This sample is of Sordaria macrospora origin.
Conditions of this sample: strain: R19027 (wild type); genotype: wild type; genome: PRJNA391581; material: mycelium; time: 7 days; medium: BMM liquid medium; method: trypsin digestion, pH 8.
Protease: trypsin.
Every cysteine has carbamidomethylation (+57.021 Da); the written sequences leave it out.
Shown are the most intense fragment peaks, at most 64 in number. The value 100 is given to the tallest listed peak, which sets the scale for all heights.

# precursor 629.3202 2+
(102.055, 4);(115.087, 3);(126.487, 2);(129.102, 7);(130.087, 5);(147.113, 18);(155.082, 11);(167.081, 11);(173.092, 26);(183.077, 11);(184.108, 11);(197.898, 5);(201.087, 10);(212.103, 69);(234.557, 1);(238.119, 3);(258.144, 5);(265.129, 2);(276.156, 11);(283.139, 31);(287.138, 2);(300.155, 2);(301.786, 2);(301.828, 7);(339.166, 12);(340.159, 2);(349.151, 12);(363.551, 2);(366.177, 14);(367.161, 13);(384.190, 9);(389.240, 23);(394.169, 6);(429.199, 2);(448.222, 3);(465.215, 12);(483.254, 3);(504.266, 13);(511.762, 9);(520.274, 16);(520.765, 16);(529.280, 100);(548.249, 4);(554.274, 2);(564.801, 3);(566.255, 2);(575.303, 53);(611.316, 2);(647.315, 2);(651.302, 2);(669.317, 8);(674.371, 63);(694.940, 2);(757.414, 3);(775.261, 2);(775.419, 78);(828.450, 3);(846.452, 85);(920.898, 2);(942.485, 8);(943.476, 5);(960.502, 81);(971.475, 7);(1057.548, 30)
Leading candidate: EAPNATVADLEK
Assignment confidence: 99%
Modified residues: none; Chemical formula: C53H88N14O21; Theoretical neutral mass: 1256.6248 Da; Error: +0.8 ppm; From protein: Upf1 domain-containing protein (SMACR_07821, A0A8S8ZTA6); Organism: Sordaria macrospora; Measured neutral mass: 1256.626 Da
Fragment assignments: y1+ = 147.113; y2+ = 276.156; y3+ = 389.240; y4+ = 504.266; y5+ = 575.303; y6+ = 674.371; y7+ = 775.419; y8+ = 846.452; y9+ = 960.502; y10+ = 1057.548; y10++ = 529.280; y11++ = 564.801; b2+ = 201.087; y1-H2O+ = 129.102; y1-NH3+ = 130.087; y2-H2O+ = 258.144; y7-H2O+ = 757.414; y8-H2O+ = 828.450; y9-H2O+ = 942.485; y9-NH3+ = 943.476; y10-H2O++ = 520.274; y10-NH3++ = 520.765; b2-H2O+ = 183.077; b4-H2O+ = 394.169; b6-H2O+ = 566.255; a1+ = 102.055; a2+ = 173.092; internal PN-CO = 184.108; internal PN = 212.103; internal APN = 283.139; internal ADL = 300.155; internal PNAT = 384.190; internal ADLE = 429.199; internal PNATV = 483.254